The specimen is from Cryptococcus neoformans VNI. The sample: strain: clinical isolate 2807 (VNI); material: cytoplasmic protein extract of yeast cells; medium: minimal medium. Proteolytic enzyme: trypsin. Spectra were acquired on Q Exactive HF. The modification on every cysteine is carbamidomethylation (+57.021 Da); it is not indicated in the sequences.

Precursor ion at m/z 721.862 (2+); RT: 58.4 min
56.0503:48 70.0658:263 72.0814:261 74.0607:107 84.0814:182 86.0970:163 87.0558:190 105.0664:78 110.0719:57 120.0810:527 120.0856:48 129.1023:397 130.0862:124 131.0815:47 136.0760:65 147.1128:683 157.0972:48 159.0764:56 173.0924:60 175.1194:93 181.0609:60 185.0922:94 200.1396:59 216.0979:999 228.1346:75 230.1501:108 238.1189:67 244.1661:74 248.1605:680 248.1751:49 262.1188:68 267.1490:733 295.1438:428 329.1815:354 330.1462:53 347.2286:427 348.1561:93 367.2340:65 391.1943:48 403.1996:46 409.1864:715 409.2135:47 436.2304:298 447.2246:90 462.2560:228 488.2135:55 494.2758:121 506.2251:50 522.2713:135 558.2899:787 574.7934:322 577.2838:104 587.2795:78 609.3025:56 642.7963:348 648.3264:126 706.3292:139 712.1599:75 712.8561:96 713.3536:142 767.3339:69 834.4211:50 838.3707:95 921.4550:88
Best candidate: FFNLSKEDDVTK (confident, 99%)
Formula: C65H99N15O22 | From protein: 40S ribosomal protein S6 (CNAG_01152, J9VL75) | Protein positions: 144-155 | Measured neutral mass: 1441.709 Da | Order taken from the database: none
Explained peaks:
  72.0814 Imm-V
  74.0607 Imm-T
  84.0814 Imm-K-NH3
  86.0970 Imm-L/I
  87.0558 Imm-N
  120.0810 Imm-F
  129.1023 y1-H2O
  130.0862 y1-NH3
  147.1128 y1
  200.1396 internal-NL-CO
  228.1346 internal-NL
  230.1501 y2-H2O
  248.1605 y2
  262.1188 internal-FN
  267.1490 a2
  295.1438 b2
  347.2286 y3
  409.1864 b3
  462.2560 y4
  494.2758 a4
  522.2713 b4
  574.7934 y10(2+)
  577.2838 y5
  609.3025 b5
  648.3264 y11(2+)
  706.3292 y6
  712.8561 prec-H2O(2+)
  713.3536 prec-NH3(2+)
  834.4211 y7
  921.4550 y8